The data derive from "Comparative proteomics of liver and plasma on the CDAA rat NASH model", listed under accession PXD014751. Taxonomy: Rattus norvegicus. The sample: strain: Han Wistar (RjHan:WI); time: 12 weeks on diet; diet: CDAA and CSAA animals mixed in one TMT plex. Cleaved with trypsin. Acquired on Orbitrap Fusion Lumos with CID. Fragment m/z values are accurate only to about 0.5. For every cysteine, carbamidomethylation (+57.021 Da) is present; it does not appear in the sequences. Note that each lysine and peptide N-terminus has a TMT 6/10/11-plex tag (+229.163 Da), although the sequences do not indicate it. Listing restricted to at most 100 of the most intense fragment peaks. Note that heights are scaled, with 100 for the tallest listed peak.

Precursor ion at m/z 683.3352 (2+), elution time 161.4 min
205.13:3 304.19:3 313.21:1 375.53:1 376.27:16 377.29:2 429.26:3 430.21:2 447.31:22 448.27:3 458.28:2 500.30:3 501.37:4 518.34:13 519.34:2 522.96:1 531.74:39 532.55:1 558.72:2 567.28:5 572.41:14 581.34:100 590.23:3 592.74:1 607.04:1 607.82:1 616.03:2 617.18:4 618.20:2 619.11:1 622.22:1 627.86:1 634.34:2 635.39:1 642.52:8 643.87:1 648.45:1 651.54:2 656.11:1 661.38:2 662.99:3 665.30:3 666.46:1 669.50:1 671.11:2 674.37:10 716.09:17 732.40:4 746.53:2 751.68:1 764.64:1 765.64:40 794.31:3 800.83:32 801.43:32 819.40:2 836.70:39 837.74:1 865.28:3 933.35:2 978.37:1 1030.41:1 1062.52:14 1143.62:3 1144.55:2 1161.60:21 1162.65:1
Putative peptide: SALACSNEVW
Confidence: 0.99
Formula: C56[13C]4H93N14[15N]O19S
Intensity explained: 22%
Bonds covered: 5 of 9
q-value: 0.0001
From protein: Aminopeptidase N (Anpep, P15684)
Protein's organism: Rattus norvegicus
Cleavage: one end was not made by the enzyme
Residues whose order the peaks leave open: S1-L3, S6-E8
Ion assignments:
- y1, 205.13
- y2, 304.19
- y5, 634.34
- y6, 794.31
- y7, 865.28
- b3, 501.37
- b4, 572.41
- b5, 732.40
- b8, 1062.52
- b9, 1161.60
- b6-H2O, 801.43
- b9-H2O, 1143.62
- precursor-H2O++, 674.37
- y5 isotope, 635.39
- b9 isotope, 1162.65